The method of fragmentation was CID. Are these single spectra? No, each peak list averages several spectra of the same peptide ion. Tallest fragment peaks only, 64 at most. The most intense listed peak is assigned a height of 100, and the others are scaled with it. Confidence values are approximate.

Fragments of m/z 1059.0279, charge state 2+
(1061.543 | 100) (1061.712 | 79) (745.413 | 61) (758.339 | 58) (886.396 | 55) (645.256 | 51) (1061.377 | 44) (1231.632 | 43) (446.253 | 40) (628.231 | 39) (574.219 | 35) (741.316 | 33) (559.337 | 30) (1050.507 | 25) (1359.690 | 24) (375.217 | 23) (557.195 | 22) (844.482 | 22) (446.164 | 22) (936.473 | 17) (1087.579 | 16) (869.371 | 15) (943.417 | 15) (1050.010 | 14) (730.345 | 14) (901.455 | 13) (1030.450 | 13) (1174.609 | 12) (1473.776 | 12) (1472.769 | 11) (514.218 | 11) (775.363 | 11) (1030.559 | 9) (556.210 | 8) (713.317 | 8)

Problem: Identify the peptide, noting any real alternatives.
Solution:
1) MNAEGAALQGSGWVWLALDK (confidence 0.99)

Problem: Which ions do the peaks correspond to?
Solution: y3 (375.217); b4 (446.164); y4 (446.253); b6-H2O (556.210); b6-NH3 (557.195); y5 (559.337); b6 (574.219); b7-NH3 (628.231); b7 (645.256); a8 (730.345); b8-NH3 (741.316); y6 (745.413); b8 (758.339); y7 (844.482); b9-NH3 (869.371); b9 (886.396); y18²⁺ (936.473); b10 (943.417); b11 (1030.450); y8 (1030.559); precursor-H2O²⁺ (1050.010); precursor-NH3²⁺ (1050.507); y9 (1087.579); y10 (1174.609); y11 (1231.632); y12 (1359.690); y13 (1472.769); y13 iso1 (1473.776)